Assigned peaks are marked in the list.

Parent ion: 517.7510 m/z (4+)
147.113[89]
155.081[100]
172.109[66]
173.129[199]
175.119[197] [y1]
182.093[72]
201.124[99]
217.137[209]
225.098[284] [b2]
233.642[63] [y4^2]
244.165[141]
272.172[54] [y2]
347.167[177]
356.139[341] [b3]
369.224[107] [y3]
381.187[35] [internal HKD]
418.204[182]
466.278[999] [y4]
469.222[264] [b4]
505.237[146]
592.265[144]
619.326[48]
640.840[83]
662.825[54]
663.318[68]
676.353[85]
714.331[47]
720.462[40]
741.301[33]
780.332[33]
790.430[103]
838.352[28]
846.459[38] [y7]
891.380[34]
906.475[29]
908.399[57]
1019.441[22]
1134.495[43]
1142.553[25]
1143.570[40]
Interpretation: SHMIPENEFHHKDPPPR
Certainty: very strong
Could also be: none
Modifications: none
Monoisotopic mass: 2066.9745 Da
Precursor mass error: +0.2 ppm
Share of listed intensity explained: 49%
Bond coverage: 8 of 16

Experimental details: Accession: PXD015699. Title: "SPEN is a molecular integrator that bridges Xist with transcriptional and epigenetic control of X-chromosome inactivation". Species of origin: Mus musculus. Recorded for this sample: material: nuclear extract; extract: GFP-trap immunoprecipitate. The peptides result from digestion with trypsin. Fragmentation: HCD; instrument: Q Exactive HF-X.